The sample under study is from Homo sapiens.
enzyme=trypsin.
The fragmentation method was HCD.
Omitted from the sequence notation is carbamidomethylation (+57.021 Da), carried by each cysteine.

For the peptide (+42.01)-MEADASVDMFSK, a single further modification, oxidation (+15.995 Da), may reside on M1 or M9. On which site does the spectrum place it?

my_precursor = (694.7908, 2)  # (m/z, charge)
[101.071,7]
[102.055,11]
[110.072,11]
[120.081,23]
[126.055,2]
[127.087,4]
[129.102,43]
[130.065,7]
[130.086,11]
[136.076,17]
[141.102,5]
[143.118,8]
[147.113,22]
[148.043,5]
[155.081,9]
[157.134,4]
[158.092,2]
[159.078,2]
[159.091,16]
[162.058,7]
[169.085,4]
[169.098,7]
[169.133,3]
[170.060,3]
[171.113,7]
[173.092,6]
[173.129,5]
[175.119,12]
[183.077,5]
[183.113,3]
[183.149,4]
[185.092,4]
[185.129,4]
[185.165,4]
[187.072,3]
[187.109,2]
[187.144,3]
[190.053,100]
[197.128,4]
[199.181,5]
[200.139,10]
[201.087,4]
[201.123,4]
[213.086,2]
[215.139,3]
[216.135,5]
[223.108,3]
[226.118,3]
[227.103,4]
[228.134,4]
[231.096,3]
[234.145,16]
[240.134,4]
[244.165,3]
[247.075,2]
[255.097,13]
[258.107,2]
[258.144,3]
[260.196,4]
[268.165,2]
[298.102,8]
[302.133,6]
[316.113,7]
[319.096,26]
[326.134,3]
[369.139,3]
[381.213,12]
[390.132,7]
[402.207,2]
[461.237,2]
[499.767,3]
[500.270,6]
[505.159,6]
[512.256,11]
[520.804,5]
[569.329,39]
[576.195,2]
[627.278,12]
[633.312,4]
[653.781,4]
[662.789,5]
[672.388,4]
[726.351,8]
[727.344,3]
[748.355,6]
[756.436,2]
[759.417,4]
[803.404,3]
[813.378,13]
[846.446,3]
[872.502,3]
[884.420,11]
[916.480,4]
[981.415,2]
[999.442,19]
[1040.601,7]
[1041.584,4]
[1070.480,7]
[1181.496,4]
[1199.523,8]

Agreement with b1 at 190.053, b2 at 319.096 and y9 at 999.442 is found for M1 but not for M9. Site assignment: M1 ((+42.01)-M(+15.99)EADASVDMFSK).

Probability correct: 0.99
Assigned peaks: b1 190.05, y1-H2O 129.10, b2 319.10, Imm-F 120.08, y1 147.11, y9 999.44, y2 234.15, b2-CH4SO 255.10, y7 813.38, y5 627.28, y3 381.21, y4 512.26, Imm-E 102.06, y1-NH3 130.09, y8 884.42, int. EAD-H2O 298.10, y11 1199.52, y6 726.35, int. EAD 316.11, int. SV-H2O 169.10, y10 1070.48, a1 162.06, b3 390.13, int. SVD 302.13, b4 505.16, int. EA-CO 173.09, int. EA-H2O 183.08, y2-H2O 216.14, precursor-CH4SO^2 662.79, int. EA 201.09, int. ASV-H2O 240.13, int. ASV 258.14, b3-CH4SO 326.13, int. AD 187.07, int. AS 159.08, int. ADA 258.11, b5 576.20, int. SV 187.11, int. DM 247.08